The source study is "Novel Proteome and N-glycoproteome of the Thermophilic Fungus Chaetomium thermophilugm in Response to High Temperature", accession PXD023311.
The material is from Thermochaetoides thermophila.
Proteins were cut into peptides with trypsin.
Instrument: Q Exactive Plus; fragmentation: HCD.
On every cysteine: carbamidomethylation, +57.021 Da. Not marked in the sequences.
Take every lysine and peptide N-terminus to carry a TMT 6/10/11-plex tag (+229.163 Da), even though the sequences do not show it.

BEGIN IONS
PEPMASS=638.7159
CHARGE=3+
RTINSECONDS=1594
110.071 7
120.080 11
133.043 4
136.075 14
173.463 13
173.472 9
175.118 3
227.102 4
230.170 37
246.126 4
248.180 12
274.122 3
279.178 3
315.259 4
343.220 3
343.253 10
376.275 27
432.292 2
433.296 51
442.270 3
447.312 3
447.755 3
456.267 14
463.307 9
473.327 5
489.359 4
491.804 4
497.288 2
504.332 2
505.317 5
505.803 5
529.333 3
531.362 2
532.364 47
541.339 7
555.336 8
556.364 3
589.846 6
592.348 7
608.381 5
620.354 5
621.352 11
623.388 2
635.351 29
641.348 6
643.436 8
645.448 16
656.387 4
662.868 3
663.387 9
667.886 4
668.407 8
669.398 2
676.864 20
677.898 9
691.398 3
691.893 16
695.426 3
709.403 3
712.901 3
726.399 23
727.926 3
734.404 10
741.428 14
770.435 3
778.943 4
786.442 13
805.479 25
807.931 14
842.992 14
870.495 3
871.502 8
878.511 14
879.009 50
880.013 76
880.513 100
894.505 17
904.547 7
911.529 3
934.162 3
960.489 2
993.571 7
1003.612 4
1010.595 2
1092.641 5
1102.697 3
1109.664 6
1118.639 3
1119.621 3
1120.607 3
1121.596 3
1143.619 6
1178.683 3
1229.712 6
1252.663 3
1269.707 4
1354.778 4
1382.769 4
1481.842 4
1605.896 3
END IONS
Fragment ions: y1 +K = 376.275, y2 +G = 433.296, y3 +V = 532.364, y4 +I = 645.448, y5 +C = 805.479, y6 +V = 904.547, y7 +V = 1003.612, y9 +PE = 1229.712, y11^2 +WR = 786.442, b1 +I = 343.253, b2 +W = 529.333, b3^2 +R = 343.220, b5 +PE = 911.529, b5^2 = 456.267, b6 +V = 1010.595, b6^2 = 505.803, b7 +V = 1109.664, b7^2 = 555.336, b8^2 +C = 635.351, b9 +I = 1382.769, b9^2 = 691.893, b10 +V = 1481.842, b10^2 = 741.428, b3-NH3 = 668.407, b5-NH3 = 894.505, b5-NH3^2 = 447.755, b6-NH3 = 993.571, b6-NH3^2 = 497.288, b7-NH3 = 1092.641, b8-NH3 = 1252.663, a1 = 315.259, a9 = 1354.778, immonium C(cam) = 133.043, tag ion = 230.170
Putative IDs:
1) IWRPEVVCIVGK 0.99
Monoisotopic mass: 1913.1327 Da
Intensity explained: 41%
Backbone bonds with an ion: 10 of 11
Protein's organism: Chaetomium thermophilum
Order not fixed by the main ion series: P4-E5